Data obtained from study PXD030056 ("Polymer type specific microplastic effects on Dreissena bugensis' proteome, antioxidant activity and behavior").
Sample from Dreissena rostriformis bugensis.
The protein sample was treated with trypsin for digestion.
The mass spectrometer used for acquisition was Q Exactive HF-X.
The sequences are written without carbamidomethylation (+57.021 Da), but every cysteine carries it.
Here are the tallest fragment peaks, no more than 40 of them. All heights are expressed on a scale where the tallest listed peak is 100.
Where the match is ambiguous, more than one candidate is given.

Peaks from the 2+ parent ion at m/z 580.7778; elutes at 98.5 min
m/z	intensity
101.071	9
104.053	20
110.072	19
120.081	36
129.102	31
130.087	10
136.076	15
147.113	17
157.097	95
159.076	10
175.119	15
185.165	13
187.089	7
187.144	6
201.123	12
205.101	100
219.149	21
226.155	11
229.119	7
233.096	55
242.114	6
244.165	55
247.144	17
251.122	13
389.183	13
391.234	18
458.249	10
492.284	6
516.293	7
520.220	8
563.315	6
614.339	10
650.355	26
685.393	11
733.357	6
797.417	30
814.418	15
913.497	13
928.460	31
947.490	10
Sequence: TMMFSATFPK [99%]
Formula: C53H81N11O14S2 | Mass error: +0.4 ppm | Intensity explained: 56% | Bond coverage: 8 of 9 | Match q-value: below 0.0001 | Order taken from the database: T1-M2
Assigned peaks:
- imm M, 104.053
- imm F, 120.081
- y1-H2O, 129.102
- y1-NH3, 130.087
- y1, 147.113
- internal-SA, 159.076
- a2, 205.101
- y2-H2O, 226.155
- b2, 233.096
- y2, 244.165
- y3, 391.234
- y4, 492.284
- y5, 563.315
- y6, 650.355
- y7, 797.417
- y8, 928.460